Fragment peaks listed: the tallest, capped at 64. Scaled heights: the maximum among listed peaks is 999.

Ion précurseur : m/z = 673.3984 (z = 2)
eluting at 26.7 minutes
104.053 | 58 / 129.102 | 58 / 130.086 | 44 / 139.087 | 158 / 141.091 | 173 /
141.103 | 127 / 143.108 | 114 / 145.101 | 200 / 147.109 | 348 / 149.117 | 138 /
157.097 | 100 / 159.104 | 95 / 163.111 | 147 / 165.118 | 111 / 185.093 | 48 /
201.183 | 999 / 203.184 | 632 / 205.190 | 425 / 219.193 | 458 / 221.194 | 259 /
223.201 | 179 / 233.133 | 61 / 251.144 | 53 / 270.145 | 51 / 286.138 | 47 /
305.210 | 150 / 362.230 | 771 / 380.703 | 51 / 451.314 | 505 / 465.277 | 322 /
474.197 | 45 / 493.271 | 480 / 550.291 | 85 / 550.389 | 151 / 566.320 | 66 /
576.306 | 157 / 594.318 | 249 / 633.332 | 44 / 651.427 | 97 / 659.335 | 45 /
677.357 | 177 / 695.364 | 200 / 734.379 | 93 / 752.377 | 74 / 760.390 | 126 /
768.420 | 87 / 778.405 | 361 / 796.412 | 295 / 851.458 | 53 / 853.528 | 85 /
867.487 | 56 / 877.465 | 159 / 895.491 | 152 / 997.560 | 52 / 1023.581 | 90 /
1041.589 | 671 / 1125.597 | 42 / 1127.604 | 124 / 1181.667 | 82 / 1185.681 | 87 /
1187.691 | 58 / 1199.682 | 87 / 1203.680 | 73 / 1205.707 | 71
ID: [iTRAQ8plex]-GMTTTVK[iTRAQ8plex] (prob. 99%)
Modified residues: an iTRAQ 8-plex tag on the N-terminus and an iTRAQ 8-plex tag on K7
Formula: C44[13C]14H104N14[15N]2O17S
Calculated mass: 1344.7896 Da
Error: -5.5 ppm
Intensity explained: 39%
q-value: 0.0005
Source protein: Complement factor H (CFH, A0A452FF76)
Species: Capra hircus
Observed mass: 1344.782 Da
Order taken from the database: none
Ion assignments: 451.314 y1; 550.389 y2; 651.427 y3; 853.528 y5; 362.230 b1; 493.271 b2; 594.318 b3; 695.364 b4; 796.412 b5; 895.491 b6; 576.306 b3-H2O; 677.357 b4-H2O; 778.405 b5-H2O; 877.465 b6-H2O; 465.277 a2; 566.320 a3; 768.420 a5; 867.487 a6; 104.053 imm. M; 305.210 tag ion

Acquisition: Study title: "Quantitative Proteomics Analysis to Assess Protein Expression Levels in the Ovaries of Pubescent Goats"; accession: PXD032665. The sample originates from Capra hircus. For digestion, trypsin was used. Data acquired on Q Exactive HF.